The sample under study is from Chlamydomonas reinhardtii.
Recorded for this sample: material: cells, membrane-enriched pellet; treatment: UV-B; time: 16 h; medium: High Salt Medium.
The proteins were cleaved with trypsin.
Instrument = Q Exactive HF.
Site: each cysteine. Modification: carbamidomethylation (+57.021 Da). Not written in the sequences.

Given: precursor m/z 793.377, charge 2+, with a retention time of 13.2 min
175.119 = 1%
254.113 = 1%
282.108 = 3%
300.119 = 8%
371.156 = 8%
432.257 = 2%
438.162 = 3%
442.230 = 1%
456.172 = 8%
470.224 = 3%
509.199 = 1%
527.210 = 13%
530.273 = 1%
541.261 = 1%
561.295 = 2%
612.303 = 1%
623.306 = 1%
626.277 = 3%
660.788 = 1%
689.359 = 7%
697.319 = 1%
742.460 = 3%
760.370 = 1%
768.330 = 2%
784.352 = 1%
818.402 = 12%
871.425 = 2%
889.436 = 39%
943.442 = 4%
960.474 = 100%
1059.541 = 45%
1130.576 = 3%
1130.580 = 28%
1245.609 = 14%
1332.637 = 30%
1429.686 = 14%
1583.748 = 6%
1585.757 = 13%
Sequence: [Formyl]-GAPSDAVAAEQEKER
Chance of being right: 85%
Could also be: -
Formula: C64H104N20O27; Matched intensity: 92%; Cleavages seen: 12 of 14; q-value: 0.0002; Protein match: Eukaryotic translation initiation factor 3 subunit A (CHLRE_13g564250v5, A0A2K3CZ51); Position in protein: 346-360; Order taken from the database: G1-A2, K13-E14
Annotated peaks: 175.119 = y1+; 432.257 = y3+; 561.295 = y4+; 689.359 = y5+; 818.402 = y6+; 889.436 = y7+; 960.474 = y8+; 1059.541 = y9+; 530.273 = y9++; 1130.580 = y10+; 1245.609 = y11+; 623.306 = y11++; 1332.637 = y12+; 1429.686 = y13+; 254.113 = b3+; 456.172 = b5+; 527.210 = b6+; 626.277 = b7+; 697.319 = b8+; 871.425 = y7-H2O+; 943.442 = y8-NH3+; 438.162 = b5-H2O+; 509.199 = b6-H2O+; 282.108 = int. PSD-H2O; 300.119 = int. PSD; 371.156 = int. APSD; 470.224 = int. PSDAV; 541.261 = int. PSDAVA